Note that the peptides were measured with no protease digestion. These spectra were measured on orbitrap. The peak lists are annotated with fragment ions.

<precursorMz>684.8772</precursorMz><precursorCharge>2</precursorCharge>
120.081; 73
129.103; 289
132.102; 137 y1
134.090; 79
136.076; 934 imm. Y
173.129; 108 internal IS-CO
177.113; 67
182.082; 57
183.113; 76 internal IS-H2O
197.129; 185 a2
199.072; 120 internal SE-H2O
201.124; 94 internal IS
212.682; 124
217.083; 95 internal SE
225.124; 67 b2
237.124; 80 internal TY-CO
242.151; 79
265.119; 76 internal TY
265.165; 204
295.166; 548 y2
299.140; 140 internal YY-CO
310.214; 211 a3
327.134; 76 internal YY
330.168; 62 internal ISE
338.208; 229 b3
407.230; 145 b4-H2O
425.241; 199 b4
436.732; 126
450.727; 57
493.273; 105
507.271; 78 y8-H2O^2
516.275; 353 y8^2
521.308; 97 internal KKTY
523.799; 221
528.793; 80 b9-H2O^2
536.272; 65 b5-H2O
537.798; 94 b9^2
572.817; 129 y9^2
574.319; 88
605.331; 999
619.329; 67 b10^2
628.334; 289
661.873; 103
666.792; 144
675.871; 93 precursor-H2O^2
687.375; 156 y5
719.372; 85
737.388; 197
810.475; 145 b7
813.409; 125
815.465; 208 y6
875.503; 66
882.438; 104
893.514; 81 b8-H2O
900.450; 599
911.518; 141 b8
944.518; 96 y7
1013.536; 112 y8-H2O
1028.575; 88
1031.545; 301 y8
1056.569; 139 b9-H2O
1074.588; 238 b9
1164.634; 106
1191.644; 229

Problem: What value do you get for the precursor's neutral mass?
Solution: 1367.740 Da; that is (m/z − 1.00728) times 2.

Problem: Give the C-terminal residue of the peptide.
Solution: L/I = leucine or isoleucine.

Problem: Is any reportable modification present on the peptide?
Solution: Yes - cyclisation to pyroglutamate on the N-terminus.

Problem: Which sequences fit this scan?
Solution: {"(pyro)-QLISEKKTYYL": "99%"}